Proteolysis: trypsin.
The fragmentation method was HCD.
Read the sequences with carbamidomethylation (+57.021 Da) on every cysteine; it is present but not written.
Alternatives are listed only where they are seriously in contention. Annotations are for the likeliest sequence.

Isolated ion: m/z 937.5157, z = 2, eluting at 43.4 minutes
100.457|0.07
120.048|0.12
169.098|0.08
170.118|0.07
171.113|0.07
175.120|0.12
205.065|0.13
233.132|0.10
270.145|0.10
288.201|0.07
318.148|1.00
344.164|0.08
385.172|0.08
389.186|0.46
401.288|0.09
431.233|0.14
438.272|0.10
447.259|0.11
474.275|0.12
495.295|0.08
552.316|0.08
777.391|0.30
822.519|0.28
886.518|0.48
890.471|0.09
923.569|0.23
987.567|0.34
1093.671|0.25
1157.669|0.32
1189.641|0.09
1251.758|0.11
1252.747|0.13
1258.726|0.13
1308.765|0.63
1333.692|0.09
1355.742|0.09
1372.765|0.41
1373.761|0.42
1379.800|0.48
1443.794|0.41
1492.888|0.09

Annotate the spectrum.
318.148 → b3
1308.765 → y13-CH4SO
886.518 → y7
1379.800 → y14-CH4SO
389.186 → M(ox)LQ internal
1373.761 → y13 M+1
1443.794 → y14
1372.765 → y13
987.567 → y8
1157.669 → y10
822.519 → y7-CH4SO
1093.671 → y10-CH4SO
923.569 → y8-CH4SO
431.233 → b4
205.065 → GM(ox) internal
1258.726 → y11
175.120 → y1
438.272 → b5-CH4SO
1492.888 → y15-CH4SO
401.288 → y3
1355.742 → y13-NH3
552.316 → b7-CH4SO
495.295 → b6-CH4SO
171.113 → b2
288.201 → y2

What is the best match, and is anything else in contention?
LGM(ox)IAGGTGITPM(ox)LQLIR (prob. 99%)

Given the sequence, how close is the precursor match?
m/z calculated: 937.5155. Resulting error: +0.2 ppm.